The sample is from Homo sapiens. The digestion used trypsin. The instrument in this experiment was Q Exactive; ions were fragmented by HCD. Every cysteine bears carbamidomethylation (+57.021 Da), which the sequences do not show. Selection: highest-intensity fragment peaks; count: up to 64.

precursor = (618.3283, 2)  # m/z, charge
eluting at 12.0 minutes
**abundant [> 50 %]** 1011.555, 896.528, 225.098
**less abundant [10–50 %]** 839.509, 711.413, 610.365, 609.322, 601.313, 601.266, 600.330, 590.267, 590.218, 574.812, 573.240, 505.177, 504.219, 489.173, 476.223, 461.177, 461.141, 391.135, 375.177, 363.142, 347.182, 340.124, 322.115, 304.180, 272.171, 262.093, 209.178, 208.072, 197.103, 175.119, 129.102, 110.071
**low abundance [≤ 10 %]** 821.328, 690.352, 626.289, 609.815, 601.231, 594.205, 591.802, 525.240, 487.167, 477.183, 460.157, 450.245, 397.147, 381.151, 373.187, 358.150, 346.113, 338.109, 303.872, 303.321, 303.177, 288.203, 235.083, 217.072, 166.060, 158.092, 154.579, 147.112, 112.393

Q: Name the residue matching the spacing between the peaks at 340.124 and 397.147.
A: Subtraction gives 57.023, which matches the residue mass of glycine (G) (57.021).

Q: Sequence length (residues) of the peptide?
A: 11 residues long.

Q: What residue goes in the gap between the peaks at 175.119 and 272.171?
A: The distance between the peaks is 97.052, which fits the residue mass of proline (P), 97.053.

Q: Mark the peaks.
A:
175.12,y(1)
272.17,y(2)
610.37,y(5)
711.41,y(6)
839.51,y(7)
896.53,y(8)
1011.56,y(9)
574.81,y(10)^2
225.10,b(2)
340.12,b(3)
397.15,b(4)
525.24,b(5)
626.29,b(6)
158.09,y(1)-NH3
322.12,b(3)-H2O
197.10,a(2)
609.32,precursor-H2O^2
609.82,precursor-NH3^2
110.07,imm(H)

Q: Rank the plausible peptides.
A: SHDGKTPQLPR
How sure: 99%
Runners-up: none found